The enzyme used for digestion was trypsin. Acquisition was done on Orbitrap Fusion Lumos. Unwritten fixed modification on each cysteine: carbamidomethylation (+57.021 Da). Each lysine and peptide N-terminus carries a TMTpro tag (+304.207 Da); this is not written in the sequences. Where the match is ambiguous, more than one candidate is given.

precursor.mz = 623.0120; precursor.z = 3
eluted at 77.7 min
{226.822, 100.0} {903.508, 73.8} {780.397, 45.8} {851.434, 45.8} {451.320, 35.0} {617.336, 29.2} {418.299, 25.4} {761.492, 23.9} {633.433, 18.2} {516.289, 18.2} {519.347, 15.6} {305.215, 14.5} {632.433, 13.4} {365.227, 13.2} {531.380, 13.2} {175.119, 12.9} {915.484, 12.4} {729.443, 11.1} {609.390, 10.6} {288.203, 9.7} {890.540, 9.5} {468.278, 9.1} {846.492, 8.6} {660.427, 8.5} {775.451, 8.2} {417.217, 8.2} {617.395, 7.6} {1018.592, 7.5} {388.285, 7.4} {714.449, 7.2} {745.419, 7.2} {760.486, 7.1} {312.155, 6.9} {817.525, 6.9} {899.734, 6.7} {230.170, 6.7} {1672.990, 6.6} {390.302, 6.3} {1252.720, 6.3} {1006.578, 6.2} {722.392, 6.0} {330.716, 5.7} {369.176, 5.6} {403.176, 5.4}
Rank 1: LLES[Formyl]AGIAYTVNQR - 0.90
Modifications: formylation on S4
Molecular formula: C76[13C]7H136N20[15N]2O26
Calculated mass: 1866.0172 Da
Precursor mass error: -1.6 ppm
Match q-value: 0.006
Measured neutral mass: 1866.014 Da
Fragment annotation: 175.119 = y1 | 305.215 = cleaved tag | 390.302 = a1 | 417.217 = y3 | 418.299 = b1 | 516.289 = y4 | 531.380 = b2 | 617.336 = y5 | 632.433 = a3 | 660.427 = b3 | 775.451 = b4 | 780.397 = y6 | 846.492 = b5 | 851.434 = y7 | 903.508 = b6